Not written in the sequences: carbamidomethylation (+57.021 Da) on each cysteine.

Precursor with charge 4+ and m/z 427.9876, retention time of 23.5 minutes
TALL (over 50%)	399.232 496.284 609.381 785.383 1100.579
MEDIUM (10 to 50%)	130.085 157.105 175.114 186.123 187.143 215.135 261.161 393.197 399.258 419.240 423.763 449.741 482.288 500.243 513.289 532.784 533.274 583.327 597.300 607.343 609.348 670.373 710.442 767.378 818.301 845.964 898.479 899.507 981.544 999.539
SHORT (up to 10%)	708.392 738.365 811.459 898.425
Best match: RLEPLTTLDSTHIGR - very high, 99%
Elemental formula: C73H125N23O24
Theoretical neutral mass: 1707.9268 Da
Cleavages seen: 10 of 14
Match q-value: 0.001
From protein: TROVE domain-containing protein (T265_00630, A0A075A2B9)
Protein positions: 2581-2595
Order not fixed by the main ion series: R1-E3, H12-G14
Assigned peaks: 157.105: y1-H2O; 175.114: y1; 393.197: y7++; 399.232: b3; 449.741: y8++; 482.288: y4; 496.284: b4; 583.327: y5; 607.343: y11++; 609.381: b5; 670.373: y6; 710.442: b6; 767.378: y7-H2O; 785.383: y7; 811.459: b7; 898.479: y8; 981.544: y9-H2O; 999.539: y9; 1100.579: y10

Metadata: The sample was obtained from Opisthorchis viverrini. The sample: material: 120k extracellular vesicles from adult worm excretory/secretory products; medium: RPMI 1640 with 1% glucose; extract: intravesicular cargo proteins (sonication release); fraction: gel slice 1. Digestion was done with trypsin. Instrument used: TripleTOF 6600.